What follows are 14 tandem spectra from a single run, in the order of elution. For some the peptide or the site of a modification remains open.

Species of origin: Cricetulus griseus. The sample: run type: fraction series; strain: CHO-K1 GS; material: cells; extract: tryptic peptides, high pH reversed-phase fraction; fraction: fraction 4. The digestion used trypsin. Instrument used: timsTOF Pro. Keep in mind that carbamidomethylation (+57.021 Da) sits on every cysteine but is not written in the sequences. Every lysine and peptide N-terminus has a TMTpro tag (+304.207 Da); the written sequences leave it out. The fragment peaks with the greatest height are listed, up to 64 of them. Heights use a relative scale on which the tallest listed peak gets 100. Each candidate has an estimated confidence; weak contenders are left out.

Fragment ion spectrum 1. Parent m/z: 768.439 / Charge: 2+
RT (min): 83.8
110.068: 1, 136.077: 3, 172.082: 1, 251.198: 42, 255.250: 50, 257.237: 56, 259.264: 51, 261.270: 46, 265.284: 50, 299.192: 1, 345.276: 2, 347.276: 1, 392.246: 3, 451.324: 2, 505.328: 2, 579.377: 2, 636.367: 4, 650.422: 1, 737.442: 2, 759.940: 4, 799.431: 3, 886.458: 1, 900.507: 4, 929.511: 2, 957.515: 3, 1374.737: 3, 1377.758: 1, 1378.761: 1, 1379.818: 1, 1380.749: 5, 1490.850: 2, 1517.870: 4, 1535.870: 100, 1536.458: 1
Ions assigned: y1 = 451.324 | y2 = 579.377 | y3 = 650.422 | y4 = 737.442 | y5 = 900.507 | b1 = 392.246 | b2 = 505.328 | b3 = 636.367 | b4 = 799.431 | b5 = 886.458 | b6 = 957.515 | a6 = 929.511 | p = 1535.870 | immonium Y = 136.077
Top candidate: SLMYSAQK, probability 90%
Monoisotopic mass: 1534.8674 Da
Share of listed intensity explained: 29%
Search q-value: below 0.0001

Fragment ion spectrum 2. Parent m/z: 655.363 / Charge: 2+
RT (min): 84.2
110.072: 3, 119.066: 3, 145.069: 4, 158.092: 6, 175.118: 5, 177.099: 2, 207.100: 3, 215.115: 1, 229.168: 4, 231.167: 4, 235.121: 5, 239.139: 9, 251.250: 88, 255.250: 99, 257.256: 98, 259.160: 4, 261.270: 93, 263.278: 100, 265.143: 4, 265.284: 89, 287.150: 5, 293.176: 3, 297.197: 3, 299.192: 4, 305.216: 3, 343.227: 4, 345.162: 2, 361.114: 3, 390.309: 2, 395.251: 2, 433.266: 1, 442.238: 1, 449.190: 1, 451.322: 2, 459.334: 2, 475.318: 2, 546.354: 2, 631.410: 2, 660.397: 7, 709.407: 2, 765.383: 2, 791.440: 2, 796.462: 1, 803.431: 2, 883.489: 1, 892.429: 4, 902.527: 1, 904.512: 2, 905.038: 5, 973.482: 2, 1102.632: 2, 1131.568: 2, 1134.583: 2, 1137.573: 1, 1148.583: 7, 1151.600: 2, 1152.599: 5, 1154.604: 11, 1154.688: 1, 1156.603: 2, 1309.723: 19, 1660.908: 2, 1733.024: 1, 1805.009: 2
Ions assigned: y1 = 175.118 | y8 = 892.429 | b2 = 546.354 | b3 = 660.397 | b4 = 791.440 | b5 = 904.512 | y1-17 = 158.092 | y2-17 = 215.115 | p = 1309.723
Top candidate: IQNMISSGR, probability 90%
Monoisotopic mass: 1308.7145 Da
Share of listed intensity explained: 6%
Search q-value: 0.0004
Protein: Monofunctional C1-tetrahydrofolate synthase, mitochondrial (Mthfd1l, G3GU10)
Location: 324-332

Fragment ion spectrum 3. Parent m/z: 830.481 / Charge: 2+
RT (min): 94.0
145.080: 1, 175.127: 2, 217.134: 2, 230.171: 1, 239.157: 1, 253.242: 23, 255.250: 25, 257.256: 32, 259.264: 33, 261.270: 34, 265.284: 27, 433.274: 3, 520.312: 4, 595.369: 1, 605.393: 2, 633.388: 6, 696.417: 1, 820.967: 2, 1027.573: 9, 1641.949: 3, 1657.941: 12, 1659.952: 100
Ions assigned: y3 = 595.369 | y4 = 696.417 | y7 = 1027.573 | b1 = 433.274 | b2 = 520.312 | b3 = 633.388 | a3 = 605.393 | p = 1659.952
Top candidate: QSLPFSTSGK, probability 90%
Monoisotopic mass: 1658.9489 Da
Share of listed intensity explained: 39%
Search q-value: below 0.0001
Protein: Elongator complex protein 1 (Elp1, G3H9F5)
Location: 334-343

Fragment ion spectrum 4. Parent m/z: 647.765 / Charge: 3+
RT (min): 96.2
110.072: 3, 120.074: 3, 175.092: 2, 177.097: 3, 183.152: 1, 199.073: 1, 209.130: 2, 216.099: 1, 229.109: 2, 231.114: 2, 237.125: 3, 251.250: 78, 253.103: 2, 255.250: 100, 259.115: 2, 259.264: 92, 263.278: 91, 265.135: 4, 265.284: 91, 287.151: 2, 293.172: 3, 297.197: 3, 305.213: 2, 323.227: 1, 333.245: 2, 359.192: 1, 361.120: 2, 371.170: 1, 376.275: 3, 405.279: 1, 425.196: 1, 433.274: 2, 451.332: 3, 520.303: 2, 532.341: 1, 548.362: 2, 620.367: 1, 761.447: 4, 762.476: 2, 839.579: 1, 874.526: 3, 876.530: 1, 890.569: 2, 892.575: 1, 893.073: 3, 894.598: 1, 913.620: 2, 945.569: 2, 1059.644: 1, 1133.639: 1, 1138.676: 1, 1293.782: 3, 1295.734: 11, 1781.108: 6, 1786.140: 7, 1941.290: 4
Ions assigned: b1 = 433.274 | b2 = 520.303 | b4 = 761.447 | b5 = 874.526 | b6 = 945.569 | a1 = 405.279 | a3 = 620.367 | tag ion = 305.213
Top candidate: QSQLLALKK, probability 90%
Monoisotopic mass: 1940.2604 Da
Share of listed intensity explained: 3%
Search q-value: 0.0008

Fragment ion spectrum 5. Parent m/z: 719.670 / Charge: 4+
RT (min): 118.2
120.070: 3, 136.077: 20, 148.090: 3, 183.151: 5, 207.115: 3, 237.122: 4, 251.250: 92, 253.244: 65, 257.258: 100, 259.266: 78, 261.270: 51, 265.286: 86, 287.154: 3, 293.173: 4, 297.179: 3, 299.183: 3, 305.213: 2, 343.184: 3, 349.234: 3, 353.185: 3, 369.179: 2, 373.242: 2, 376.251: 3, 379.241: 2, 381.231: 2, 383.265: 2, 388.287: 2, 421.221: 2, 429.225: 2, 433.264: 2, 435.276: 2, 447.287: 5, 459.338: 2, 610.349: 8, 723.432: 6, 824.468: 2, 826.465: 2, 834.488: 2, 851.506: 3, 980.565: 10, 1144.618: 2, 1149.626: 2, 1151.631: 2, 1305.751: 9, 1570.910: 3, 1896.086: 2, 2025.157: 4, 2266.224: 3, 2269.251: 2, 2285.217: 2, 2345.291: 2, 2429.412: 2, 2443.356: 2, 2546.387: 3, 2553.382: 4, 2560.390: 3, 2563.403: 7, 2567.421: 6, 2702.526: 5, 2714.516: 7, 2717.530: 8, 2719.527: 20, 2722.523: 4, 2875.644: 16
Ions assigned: y8 = 1305.751 | y12 = 2025.157 | y15 = 2429.412 | b1 = 376.251 | b2 = 447.287 | b3 = 610.349 | b4 = 723.432 | b5 = 851.506 | b9 = 1570.910 | b10(2+) = 834.488 | b12 = 1896.086 | b15 = 2269.251 | p = 2875.644 | immonium Y = 136.077 | tag ion = 305.213
Top candidate: AAYLQETGKPLDEMLRK, probability 90%
Monoisotopic mass: 2874.6459 Da
Share of listed intensity explained: 12%
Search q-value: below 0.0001

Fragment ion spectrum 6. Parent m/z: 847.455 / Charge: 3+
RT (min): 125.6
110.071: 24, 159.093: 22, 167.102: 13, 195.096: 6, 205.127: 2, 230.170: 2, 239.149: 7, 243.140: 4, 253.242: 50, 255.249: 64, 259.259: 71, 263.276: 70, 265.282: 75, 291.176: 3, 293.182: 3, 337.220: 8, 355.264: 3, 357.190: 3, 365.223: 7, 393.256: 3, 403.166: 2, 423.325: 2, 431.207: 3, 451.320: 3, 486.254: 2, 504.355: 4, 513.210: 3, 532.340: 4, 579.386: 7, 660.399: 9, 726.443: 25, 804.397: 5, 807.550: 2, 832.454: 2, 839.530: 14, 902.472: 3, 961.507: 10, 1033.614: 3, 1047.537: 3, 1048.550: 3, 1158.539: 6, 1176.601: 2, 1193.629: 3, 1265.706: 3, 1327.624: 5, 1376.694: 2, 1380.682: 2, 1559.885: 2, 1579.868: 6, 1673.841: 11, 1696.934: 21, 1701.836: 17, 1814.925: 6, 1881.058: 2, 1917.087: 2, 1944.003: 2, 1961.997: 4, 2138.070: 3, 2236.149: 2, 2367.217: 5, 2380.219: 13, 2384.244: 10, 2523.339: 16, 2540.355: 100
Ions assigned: y1 = 451.320 | y2 = 579.386 | y3 = 726.443 | y4 = 839.530 | y6 = 1033.614 | y8 = 1265.706 | y11 = 1579.868 | b2 = 532.340 | b3 = 660.399 | b5 = 961.507 | b6 = 1048.550 | b7 = 1176.601 | b9 = 1376.694 | b12 = 1701.836 | b13 = 1814.925 | b14 = 1961.997 | b14-18 = 1944.003 | a2 = 504.355 | a12 = 1673.841 | p = 2540.355 | immonium H = 110.071 | immonium W = 159.093
Top candidate: VQQWDSQVTMGHLFQK, probability 99%
Monoisotopic mass: 2539.3503 Da
Share of listed intensity explained: 36%
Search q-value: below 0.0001

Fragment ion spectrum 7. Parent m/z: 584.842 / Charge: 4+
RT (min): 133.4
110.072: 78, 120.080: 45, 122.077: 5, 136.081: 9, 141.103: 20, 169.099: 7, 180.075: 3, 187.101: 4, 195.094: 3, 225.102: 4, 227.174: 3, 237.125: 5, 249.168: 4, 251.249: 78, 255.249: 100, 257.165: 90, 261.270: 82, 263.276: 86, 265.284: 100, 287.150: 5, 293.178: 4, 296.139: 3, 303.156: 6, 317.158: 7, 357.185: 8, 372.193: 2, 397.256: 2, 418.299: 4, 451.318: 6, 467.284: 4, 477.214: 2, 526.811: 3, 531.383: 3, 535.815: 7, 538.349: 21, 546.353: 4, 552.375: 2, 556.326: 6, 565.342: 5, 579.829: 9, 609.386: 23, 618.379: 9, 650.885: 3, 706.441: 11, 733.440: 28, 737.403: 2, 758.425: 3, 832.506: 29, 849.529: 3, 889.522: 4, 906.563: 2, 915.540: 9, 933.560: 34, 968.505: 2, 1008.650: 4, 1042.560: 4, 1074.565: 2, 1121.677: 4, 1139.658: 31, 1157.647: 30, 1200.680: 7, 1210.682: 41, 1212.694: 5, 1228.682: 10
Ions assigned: y1 = 451.318 | y2 = 538.349 | y3 = 609.386 | y4 = 706.441 | b1 = 418.299 | b2 = 531.383 | b4 = 733.440 | b5 = 832.506 | b6 = 933.560 | b7(2+) = 535.815 | b8 = 1157.647 | b9 = 1228.682 | b6-18 = 915.540 | b7-18(2+) = 526.811 | b9-18 = 1210.682 | immonium H = 110.072 | immonium F = 120.080
Top candidate: ILSDVTHSAVFGVPASK, probability 99%
Monoisotopic mass: 2335.3397 Da
Share of listed intensity explained: 34%
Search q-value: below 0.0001

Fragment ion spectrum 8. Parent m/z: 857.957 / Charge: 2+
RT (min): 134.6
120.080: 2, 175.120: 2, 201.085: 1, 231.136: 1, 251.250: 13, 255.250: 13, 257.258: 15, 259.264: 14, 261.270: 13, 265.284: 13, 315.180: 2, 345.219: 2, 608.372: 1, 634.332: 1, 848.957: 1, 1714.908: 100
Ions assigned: y1 = 175.120 | y3 = 345.219 | y6 = 634.332 | b3 = 608.372 | p-18(2+) = 848.957 | p = 1714.908 | immonium F = 120.080
Top candidate: FGVSSVAEAMSLGR, probability 90%
Monoisotopic mass: 1713.9044 Da
Share of listed intensity explained: 57%
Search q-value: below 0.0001

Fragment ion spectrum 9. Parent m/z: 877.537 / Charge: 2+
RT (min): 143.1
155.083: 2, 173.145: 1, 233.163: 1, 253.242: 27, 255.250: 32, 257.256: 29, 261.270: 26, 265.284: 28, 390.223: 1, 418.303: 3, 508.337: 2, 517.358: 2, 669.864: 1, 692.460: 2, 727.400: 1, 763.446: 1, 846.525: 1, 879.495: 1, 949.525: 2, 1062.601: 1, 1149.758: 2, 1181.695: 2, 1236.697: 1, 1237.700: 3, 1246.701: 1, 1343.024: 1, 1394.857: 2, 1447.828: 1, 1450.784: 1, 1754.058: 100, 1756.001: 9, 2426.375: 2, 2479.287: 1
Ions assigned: y2 = 508.337 | y4 = 692.460 | y9 = 1237.700 | b1 = 418.303 | b2 = 517.358 | b6 = 949.525 | b7 = 1062.601 | b9 = 1246.701 | p = 1754.058
Top candidate: LVGPYDILAGK, probability 90%
Monoisotopic mass: 1753.0635 Da
Share of listed intensity explained: 39%
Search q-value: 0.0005

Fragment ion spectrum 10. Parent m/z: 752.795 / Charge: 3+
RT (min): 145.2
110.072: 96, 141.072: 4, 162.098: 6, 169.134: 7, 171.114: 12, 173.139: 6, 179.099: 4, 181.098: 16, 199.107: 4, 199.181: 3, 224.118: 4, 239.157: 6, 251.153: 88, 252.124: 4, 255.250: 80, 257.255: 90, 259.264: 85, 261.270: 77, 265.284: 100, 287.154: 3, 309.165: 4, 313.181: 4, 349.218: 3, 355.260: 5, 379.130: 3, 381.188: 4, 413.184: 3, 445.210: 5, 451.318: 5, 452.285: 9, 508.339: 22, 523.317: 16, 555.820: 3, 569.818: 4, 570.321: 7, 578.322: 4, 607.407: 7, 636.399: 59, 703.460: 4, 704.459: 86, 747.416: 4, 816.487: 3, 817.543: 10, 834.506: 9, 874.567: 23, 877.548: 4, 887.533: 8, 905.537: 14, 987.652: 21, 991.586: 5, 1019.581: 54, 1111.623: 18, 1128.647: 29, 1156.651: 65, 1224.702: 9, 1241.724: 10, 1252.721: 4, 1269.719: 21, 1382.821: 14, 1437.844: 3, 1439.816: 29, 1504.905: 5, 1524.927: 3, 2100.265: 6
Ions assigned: y1 = 451.318 | y2 = 508.339 | y3 = 607.407 | y4 = 704.459 | y5 = 817.543 | y6 = 874.567 | y7 = 987.652 | b1 = 452.285 | b2 = 523.317 | b3 = 636.399 | b5 = 834.506 | b6 = 905.537 | b7 = 1019.581 | b8 = 1156.651 | b9 = 1269.719 | b10 = 1382.821 | b11 = 1439.816 | b5-18 = 816.487 | b6-18 = 887.533 | b8-18(2+) = 569.818 | a6 = 877.548 | a7 = 991.586 | a8 = 1128.647 | a9 = 1241.724 | internal LG = 171.114 | internal PT-18 = 181.098 | internal PT = 199.107 | immonium H = 110.072
Top candidate: FALPTANHILGLPVGK, probability 99%
Monoisotopic mass: 2255.3651 Da
Share of listed intensity explained: 49%
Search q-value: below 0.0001
Protein: NADH-cytochrome b5 reductase (LOC100752211, G3H3L4)
Location: 66-81

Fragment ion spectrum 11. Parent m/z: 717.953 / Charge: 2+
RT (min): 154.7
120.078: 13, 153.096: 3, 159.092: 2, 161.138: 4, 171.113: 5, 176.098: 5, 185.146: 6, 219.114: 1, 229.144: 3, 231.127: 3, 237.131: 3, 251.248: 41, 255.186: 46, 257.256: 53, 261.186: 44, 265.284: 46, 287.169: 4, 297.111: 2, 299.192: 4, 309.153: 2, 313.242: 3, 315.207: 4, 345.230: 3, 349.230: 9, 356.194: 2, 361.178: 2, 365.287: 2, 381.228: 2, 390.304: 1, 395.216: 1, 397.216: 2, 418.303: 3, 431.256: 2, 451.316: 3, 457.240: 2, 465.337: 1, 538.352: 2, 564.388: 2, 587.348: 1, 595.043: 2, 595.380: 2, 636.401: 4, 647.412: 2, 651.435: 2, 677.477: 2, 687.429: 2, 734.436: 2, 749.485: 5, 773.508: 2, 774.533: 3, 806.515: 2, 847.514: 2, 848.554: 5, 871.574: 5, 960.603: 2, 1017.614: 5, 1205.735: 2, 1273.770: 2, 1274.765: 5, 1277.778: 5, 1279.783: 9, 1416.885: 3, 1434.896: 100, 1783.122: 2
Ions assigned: y5 = 587.348 | y9 = 1017.614 | b3 = 636.401 | b4 = 749.485 | b5 = 848.554 | y3-17 = 356.194 | y4-17 = 457.240 | a1 = 390.304 | p = 1434.896 | immonium F = 120.078
Top candidate: LFALVLTPTR, probability 90%
Monoisotopic mass: 1433.8931 Da
Share of listed intensity explained: 27%
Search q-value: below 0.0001

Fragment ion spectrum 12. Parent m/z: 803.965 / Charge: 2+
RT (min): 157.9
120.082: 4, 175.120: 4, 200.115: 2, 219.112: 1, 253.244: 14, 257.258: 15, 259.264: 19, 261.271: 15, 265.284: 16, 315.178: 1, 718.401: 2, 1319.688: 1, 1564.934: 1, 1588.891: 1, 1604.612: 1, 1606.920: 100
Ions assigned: y1 = 175.120 | b4 = 718.401 | p = 1606.920 | immonium F = 120.082
Top candidate: DVAQIFNNILR, probability 60%

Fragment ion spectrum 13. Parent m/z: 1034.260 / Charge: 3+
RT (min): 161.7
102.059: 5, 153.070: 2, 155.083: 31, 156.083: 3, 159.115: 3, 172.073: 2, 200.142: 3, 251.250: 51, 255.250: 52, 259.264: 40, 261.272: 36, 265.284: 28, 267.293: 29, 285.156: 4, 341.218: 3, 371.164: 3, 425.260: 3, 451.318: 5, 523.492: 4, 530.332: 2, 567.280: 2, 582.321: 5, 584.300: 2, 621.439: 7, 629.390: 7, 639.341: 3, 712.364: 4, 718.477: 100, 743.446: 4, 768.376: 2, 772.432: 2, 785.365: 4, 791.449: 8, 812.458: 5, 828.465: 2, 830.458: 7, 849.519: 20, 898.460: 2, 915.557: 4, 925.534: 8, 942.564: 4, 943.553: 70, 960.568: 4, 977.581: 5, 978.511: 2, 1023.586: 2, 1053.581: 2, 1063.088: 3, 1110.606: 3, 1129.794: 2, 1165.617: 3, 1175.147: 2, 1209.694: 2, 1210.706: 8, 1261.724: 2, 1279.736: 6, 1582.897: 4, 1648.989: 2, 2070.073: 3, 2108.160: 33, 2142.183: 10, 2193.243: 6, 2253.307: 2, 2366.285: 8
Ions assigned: y1 = 451.318 | y4 = 718.477 | b3 = 530.332 | b4 = 629.390 | b6 = 743.446 | b7 = 830.458 | b8 = 943.553 | b11 = 1210.706 | b20 = 2108.160 | b7-18 = 812.458 | b8-18 = 925.534 | b12-18 = 1279.736 | a8 = 915.557 | internal VQG = 285.156 | internal PGISVQ = 582.321
Top candidate: GPAVGGSLPGISVQGLEGNLQM(+15.99)PGIK, probability 80%; GPAVGGSLP(+15.99)GISVQGLEGNLQMPGIK, probability 10%

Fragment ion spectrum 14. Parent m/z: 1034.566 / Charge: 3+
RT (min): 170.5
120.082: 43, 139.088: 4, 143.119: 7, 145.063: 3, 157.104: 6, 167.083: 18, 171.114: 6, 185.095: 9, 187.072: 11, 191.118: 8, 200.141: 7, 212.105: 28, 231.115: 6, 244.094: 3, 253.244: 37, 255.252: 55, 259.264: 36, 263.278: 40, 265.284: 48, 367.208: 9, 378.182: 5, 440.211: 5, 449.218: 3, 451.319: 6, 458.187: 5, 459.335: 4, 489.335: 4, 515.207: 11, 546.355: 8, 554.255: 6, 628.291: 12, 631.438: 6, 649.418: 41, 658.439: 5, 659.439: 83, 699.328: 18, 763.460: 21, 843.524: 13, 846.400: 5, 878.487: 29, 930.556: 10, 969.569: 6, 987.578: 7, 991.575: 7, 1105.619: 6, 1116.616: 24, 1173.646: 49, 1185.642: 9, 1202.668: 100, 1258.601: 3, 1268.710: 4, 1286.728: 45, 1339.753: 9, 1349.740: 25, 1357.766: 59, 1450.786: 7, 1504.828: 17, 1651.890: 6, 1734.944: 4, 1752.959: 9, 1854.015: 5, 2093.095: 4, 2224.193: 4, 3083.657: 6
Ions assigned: y1 = 451.319 | y3 = 649.418 | y4 = 763.460 | y5 = 878.487 | y6 = 991.575 | y7 = 1105.619 | y8 = 1202.668 | y9 = 1349.740 | y10 = 1450.786 | b2 = 489.335 | b3 = 546.355 | b4 = 659.439 | b6 = 843.524 | b7 = 930.556 | b8 = 987.578 | b9 = 1116.616 | b10 = 1173.646 | b11 = 1286.728 | b12 = 1357.766 | b13 = 1504.828 | b14 = 1651.890 | b15 = 1752.959 | b19 = 2224.193 | y8-17 = 1185.642 | b8-18 = 969.569 | b11-18 = 1268.710 | b12-18 = 1339.753 | b15-18 = 1734.944 | b18-18 = 2093.095 | internal LG-28 = 143.119 | internal LG = 171.114 | internal GE = 187.072 | internal GEG = 244.094 | internal PNID = 440.211 | internal PSSGE = 458.187 | internal PSSGEG = 515.207 | internal PNIDN = 554.255 | immonium F = 120.082
Top candidate: ALGLPSSGEGLAFFTFPNIDNPTK, probability 99%
Monoisotopic mass: 3100.6730 Da
Share of listed intensity explained: 65%
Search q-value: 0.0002